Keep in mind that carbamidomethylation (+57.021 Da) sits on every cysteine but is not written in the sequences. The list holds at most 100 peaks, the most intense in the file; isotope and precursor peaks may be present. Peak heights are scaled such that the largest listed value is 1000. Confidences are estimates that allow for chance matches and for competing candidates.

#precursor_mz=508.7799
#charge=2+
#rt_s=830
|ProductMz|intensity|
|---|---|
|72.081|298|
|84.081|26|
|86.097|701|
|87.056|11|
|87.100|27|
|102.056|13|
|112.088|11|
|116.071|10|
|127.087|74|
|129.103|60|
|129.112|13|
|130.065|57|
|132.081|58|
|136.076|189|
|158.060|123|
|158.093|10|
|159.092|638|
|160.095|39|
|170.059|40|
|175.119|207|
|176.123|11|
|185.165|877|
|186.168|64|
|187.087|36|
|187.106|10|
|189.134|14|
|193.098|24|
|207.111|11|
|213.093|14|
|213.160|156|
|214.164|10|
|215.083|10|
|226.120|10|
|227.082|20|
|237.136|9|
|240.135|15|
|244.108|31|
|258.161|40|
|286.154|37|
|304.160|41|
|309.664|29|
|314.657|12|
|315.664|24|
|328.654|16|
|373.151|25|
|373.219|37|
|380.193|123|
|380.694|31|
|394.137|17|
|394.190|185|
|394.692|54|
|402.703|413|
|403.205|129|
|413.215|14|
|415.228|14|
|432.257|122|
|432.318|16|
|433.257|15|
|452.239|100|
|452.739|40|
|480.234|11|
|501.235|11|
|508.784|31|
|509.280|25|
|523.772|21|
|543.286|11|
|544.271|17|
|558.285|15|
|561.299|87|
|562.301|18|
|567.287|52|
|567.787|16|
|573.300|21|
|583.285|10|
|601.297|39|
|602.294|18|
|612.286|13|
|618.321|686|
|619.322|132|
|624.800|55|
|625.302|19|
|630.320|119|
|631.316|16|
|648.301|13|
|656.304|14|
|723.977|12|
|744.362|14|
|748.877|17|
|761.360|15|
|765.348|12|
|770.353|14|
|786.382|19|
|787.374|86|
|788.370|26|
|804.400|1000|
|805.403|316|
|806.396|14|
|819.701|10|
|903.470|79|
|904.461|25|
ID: LVWGEKER - very high, 99%
Mods: none
Calculated mass: 1015.5451 Da
Bonds covered: 7 of 7
Protein match: Tryptophan--tRNA ligase, cytoplasmic (WRS1, Q12109)
Protein positions: 412-419
Protein's organism: Saccharomyces cerevisiae
Observed mass: 1015.545 Da
Residues the ladder does not order: none
Fragment ions: 804.400 = y6, 185.165 = a2, 86.097 = immonium L/I, 618.321 = y5, 159.092 = immonium W, 402.703 = y6++, 805.403 = y6 M+1, 72.081 = immonium V, 175.119 = y1, 394.190 = y6-NH3++, 213.160 = b2, 619.322 = y5 M+1, 403.205 = y6++ M+1, 432.257 = y3, 452.239 = y7++, 561.299 = y4, 787.374 = y6-NH3, 903.470 = y7, 186.168 = a2 M+1, 394.692 = y6-NH3++ M+1, 567.287 = b5-H2O, 304.160 = y2, 452.739 = y7++ M+1, 601.297 = y5-NH3, 160.095 = immonium W M+1, 286.154 = y2-H2O, 244.108 = int. WG, 309.664 = y5++, 87.100 = immonium L/I M+1, 84.081 = immonium K-NH3, 373.151 = int. WGE, 786.382 = y6-H2O, 562.301 = y4 M+1, 544.271 = y4-NH3, 433.257 = y3 M+1, 415.228 = y3-NH3, 413.215 = b7-NH3++, 102.056 = immonium E, 129.112 = immonium R, 176.123 = y1 M+1, 543.286 = y4-H2O, 112.088 = immonium R-NH3, 158.093 = y1-NH3, 214.164 = b2 M+1

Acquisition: Species sampled: Saccharomyces cerevisiae. Sample conditions: strain: BY4741; material: anti-HA immunoprecipitate of cell lysate; genotype: wild type; treatment: anti-HA immunoprecipitation; medium: YPD; extract: in-gel tryptic digest. Proteolysis: trypsin. Measured on Q Exactive HF (HCD).